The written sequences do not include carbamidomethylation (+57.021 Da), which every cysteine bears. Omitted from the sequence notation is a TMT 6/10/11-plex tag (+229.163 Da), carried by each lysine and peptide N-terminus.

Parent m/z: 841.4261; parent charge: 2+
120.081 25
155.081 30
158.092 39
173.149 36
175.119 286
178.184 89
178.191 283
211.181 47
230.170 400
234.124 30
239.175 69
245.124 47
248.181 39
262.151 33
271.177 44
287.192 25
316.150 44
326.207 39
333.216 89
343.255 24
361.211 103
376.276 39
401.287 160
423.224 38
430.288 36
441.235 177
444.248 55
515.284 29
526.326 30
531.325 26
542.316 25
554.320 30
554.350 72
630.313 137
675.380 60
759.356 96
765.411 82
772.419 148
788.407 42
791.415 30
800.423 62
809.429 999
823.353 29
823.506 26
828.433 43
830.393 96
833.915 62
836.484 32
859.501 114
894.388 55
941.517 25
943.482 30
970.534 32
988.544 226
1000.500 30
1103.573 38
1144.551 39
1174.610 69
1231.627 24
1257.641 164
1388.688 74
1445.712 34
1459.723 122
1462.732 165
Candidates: {"MM[Oxidation]ADEALGSGLVSR": 0.95}
PTMs: oxidation on M2
Precursor mass error: -0.1 ppm
Share of listed intensity explained: 58%
Backbone bonds with an ion: 10 of 13
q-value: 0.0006
Order not shown by the fragments: G8-S9, G10-V12
Matched peaks: {"158.092": "y1-NH3", "175.119": "y1", "230.170": "cleaved tag", "245.124": "y2-NH3", "262.151": "y2", "333.216": "a1", "361.211": "b1", "444.248": "b2-CH4SO", "515.284": "b3-CH4SO", "531.325": "y5", "630.313": "b4-CH4SO", "675.380": "y7", "759.356": "b5-CH4SO", "809.429": "p-CH4SO++", "823.353": "b5", "830.393": "b6-CH4SO", "859.501": "y9", "894.388": "b6", "943.482": "b7-CH4SO", "970.534": "y10-H2O", "988.544": "y10", "1000.500": "b8-CH4SO", "1103.573": "y11", "1144.551": "b10-CH4SO", "1174.610": "y12", "1257.641": "y13-CH4SO"}

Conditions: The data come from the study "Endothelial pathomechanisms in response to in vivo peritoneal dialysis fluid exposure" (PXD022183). The specimen is from Homo sapiens. Digestion was done with trypsin. The peptide ions were fragmented by HCD; the mass spectrometer was Q Exactive.